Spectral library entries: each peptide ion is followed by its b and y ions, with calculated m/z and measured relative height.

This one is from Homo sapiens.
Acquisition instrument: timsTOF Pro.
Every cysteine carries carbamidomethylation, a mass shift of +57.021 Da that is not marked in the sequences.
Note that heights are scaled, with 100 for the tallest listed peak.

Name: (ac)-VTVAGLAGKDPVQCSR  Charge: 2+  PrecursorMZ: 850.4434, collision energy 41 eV
243.13 <100>(b2+)  413.24 <36>(b4+)  470.26 <50>(b5+)  550.24 <33>(y4+)  583.34 <43>(b6+)  654.38 <10>(b7+)  711.40 <14>(b8+)  746.36 <35>(y6+)  861.39 <33>(y7+)  954.53 <20>(b10+)
989.48 <35>(y8+)  1046.50 <7>(y9+)  1117.54 <28>(y10+)  1287.65 <22>(y12+)  1358.68 <43>(y13+)

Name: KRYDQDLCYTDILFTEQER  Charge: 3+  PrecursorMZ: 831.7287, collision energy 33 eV
432.22 <32>(y3+)  540.25 <50>(b8++)  561.26 <20>(y4+)  621.78 <6>(b9++)  662.31 <54>(y5+)  672.31 <14>(b10++)  691.35 <15>(b5+)  729.82 <50>(b11++)  786.36 <31>(b12++)  787.86 <26>(y12++)
806.38 <28>(b6+)  809.38 <100>(y6+)  842.90 <23>(b13++)  844.40 <62>(y13++)  916.44 <30>(b14++)  919.46 <14>(b7+)  922.46 <38>(y7+)  1150.57 <20>(y9+)

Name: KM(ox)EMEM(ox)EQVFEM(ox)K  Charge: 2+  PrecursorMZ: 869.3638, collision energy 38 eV
294.15 <74>(y2+)  405.18 <27>(b3+)  570.26 <100>(y4+)  665.26 <36>(b5+)  669.33 <92>(y5+)  797.39 <32>(y6+)  812.30 <45>(b6+)  941.34 <21>(b7+)  1073.46 <20>(y8+)  1202.51 <38>(y9+)
1462.59 <9>(y11+)

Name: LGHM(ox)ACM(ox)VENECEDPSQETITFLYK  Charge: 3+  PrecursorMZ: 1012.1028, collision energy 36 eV
308.17 <42>(b3+)  310.18 <50>(y2+)  423.26 <62>(y3+)  455.21 <41>(b4+)  466.69 <13>(b8++)  526.24 <22>(b5+)  531.21 <24>(b9++)  570.33 <51>(y4+)  571.81 <34>(y9++)  588.24 <29>(b10++)
652.76 <68>(b11++)  663.85 <88>(y11++)  671.38 <45>(y5+)  686.27 <21>(b6+)  721.36 <24>(y12++)  732.77 <39>(b12++)  784.46 <16>(y6+)  785.89 <39>(y13++)  797.29 <39>(b13++)  833.31 <14>(b7+)
854.81 <33>(b14++)  865.90 <24>(y14++)  885.51 <33>(y7+)  903.33 <100>(b15++)  930.42 <35>(y15++)  932.38 <44>(b8+)  946.85 <32>(b16++)  987.44 <47>(y16++)  1010.88 <44>(b17++)  1014.55 <25>(y8+)
1051.96 <23>(y17++)  1061.42 <8>(b9+)  1075.40 <25>(b18++)  1142.61 <39>(y9+)  1175.46 <14>(b10+)  1182.47 <24>(b20++)  1229.64 <7>(y10+)  1232.99 <48>(b21++)  1255.03 <25>(y20++)  1304.51 <21>(b11+)
1306.52 <38>(b22++)  1326.69 <28>(y11+)  1363.07 <32>(b23++)  1364.07 <24>(y22++)  1432.60 <19>(y23++)  1444.60 <32>(b24++)  1570.76 <29>(y13+)

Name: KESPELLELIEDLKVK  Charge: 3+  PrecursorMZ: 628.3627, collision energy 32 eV
246.18 <53>(y2+)  258.14 <47>(b2+)  342.68 <68>(b6++)  366.22 <28>(y6++)  374.28 <41>(y3+)  399.22 <19>(b7++)  422.76 <40>(y7++)  442.23 <49>(b4+)  463.75 <43>(b8++)  479.30 <100>(y8++)
487.36 <35>(y4+)  571.27 <94>(b5+)  602.39 <61>(y5+)  684.36 <92>(b6+)  731.43 <63>(y6+)  769.96 <53>(y13++)  797.44 <45>(b7+)  844.51 <58>(y7+)  877.99 <47>(y15++)  926.48 <30>(b8+)
957.60 <27>(y8+)  1039.57 <50>(b9+)  1086.64 <32>(y9+)  1281.69 <15>(b11+)

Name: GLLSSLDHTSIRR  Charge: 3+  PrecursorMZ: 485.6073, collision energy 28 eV
385.23 <97>(y6++)  442.74 <41>(y7++)  458.26 <30>(b5+)  499.28 <44>(y8++)  531.34 <8>(y4+)  542.80 <100>(y9++)  586.31 <64>(y10++)  632.38 <35>(y5+)  642.85 <79>(y11++)  823.43 <21>(b8+)
884.47 <56>(y7+)

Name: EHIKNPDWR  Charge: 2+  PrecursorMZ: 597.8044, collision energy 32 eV
267.11 <49>(b2+)  361.20 <100>(y2+)  380.19 <40>(b3+)  476.23 <27>(y3+)  573.28 <60>(y4+)  622.33 <37>(b5+)  687.32 <36>(y5+)  719.38 <61>(b6+)  815.42 <28>(y6+)  834.41 <22>(b7+)
928.50 <54>(y7+)